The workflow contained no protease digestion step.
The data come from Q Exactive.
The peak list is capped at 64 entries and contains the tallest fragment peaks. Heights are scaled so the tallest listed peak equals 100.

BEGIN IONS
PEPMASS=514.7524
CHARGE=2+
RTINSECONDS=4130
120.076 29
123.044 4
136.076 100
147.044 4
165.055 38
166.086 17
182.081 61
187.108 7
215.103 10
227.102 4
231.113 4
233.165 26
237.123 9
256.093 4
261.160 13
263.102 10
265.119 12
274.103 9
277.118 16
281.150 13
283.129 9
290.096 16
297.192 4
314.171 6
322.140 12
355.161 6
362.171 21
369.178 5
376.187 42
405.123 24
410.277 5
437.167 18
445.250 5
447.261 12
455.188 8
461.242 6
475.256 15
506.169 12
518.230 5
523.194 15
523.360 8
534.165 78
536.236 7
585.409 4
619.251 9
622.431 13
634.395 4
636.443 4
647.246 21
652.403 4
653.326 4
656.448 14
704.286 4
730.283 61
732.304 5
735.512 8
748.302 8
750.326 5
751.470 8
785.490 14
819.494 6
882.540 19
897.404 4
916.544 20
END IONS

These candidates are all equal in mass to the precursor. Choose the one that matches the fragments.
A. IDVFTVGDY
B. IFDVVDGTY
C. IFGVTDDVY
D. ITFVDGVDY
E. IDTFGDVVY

IFDVVDGTY (B). Per candidate, the matched b and y ions number 2 for A, 5 for B, 3 for C, 1 for D and 2 for E.

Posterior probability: 99%
Peaks accounted for: 136.076 (imm(Y)), 182.081 (y1), 233.165 (a2), 256.093 (int(DGT-H2O)), 261.160 (b2), 265.119 (y2-H2O), 274.103 (int(DGT)), 283.129 (y2), 314.171 (int(DVV)), 322.140 (y3-H2O), 362.171 (int(FDV)), 376.187 (b3), 437.167 (y4-H2O), 447.261 (a4), 461.242 (int(FDVV)), 475.256 (b4), 536.236 (y5-H2O), 750.326 (y7-H2O), 897.404 (y8-H2O)
Likely co-fragmented peptide: LPAKILVEF [z=2] - 166.086 (y1), 410.277 (b4), 523.360 (b5), 636.443 (b6), 735.512 (b7), 819.494 (y7)